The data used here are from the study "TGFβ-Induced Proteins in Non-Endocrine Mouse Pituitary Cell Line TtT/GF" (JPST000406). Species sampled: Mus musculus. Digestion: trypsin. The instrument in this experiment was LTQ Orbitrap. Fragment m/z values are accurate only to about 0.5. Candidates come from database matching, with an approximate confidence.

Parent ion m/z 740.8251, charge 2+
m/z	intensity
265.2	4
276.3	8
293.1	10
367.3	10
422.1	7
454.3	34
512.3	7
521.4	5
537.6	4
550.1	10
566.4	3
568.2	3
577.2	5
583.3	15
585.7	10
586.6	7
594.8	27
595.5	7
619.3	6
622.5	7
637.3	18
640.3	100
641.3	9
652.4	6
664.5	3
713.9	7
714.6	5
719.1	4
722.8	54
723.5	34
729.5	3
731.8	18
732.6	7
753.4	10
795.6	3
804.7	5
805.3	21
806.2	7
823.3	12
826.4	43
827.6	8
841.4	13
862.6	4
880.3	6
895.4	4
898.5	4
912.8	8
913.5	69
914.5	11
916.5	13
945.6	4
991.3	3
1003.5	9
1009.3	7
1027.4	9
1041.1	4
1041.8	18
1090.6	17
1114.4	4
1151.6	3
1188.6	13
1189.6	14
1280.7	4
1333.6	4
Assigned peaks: {"367.3": "y3 +GER[+6.0201]", "454.3": "y4 +S", "583.3": "y5 +E", "640.3": "y6 +G", "826.4": "y7 +W", "913.5": "y8 +S", "521.4": "y9^2 +Q", "1188.6": "y10 +F", "594.8": "y10^2", "293.1": "b2 +EY", "568.2": "b4 +FQ", "841.4": "b6 +SW", "898.5": "b7 +G", "1027.4": "b8 +E", "1114.4": "b9 +S", "566.4": "y5-17", "895.4": "y8-18", "1333.6": "y11-18", "637.3": "b5-18", "823.3": "b6-18", "880.3": "b7-18", "265.2": "a2", "731.8": "precursor-18^2", "641.3": "y6 13C", "827.6": "y7 13C", "914.5": "y8 13C"}
Candidate: EYFQSWGESGER[+6.0201]
Certainty: very strong
Chemical formula: C59[13C]6H87N17O23
Intensity explained: 56%
Backbone bonds with an ion: 8 of 11
Protein: Lanosterol 14-alpha demethylase (Cyp51a1, Q8K0C4)
Position in protein: 181-192
Observed mass: 1479.636 Da
Residues whose order the peaks leave open: E1-Y2, G10-R12